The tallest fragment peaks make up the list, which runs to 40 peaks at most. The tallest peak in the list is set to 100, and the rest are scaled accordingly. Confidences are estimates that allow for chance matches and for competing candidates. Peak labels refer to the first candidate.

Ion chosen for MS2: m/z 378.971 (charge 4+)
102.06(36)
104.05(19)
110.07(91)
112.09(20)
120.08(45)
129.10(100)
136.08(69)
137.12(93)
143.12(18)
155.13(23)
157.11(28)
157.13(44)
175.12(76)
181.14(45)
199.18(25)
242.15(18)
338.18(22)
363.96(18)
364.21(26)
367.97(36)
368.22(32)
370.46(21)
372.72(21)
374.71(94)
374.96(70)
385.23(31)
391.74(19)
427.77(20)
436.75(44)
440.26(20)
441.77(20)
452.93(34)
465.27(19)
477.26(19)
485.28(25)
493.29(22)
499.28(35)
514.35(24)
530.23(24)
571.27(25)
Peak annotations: H immonium (110.07); R-NH3 immonium (112.09); Y immonium (136.08); b2++ (157.11); y1 (175.12); internal LQ (242.15); y2 (338.18); y5++ (372.72); precursor-NH3++++ (374.71); precursor-NH3++++ 13C (374.96); b6++ (385.23); y6++ (436.75); b7++ (441.77); y10+++ (452.93); y3-NH3 (477.26); y7++ (493.29)
Suggested sequence: RRNTLQLHRYR, 99%
PTMs: none
Chemical formula: C64H109N27O16
Bond coverage: 8 of 10
Species: Homo sapiens
Residues whose order the peaks leave open: N3-T4, H8-R9

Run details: Organism(s): Homo sapiens. The sample: material: cell lysate; method: SILAC, Q Exactive; silac pair: MCF-10A vs MCF-7. Peptides were produced with trypsin as the protease. Fragment ions were generated by HCD.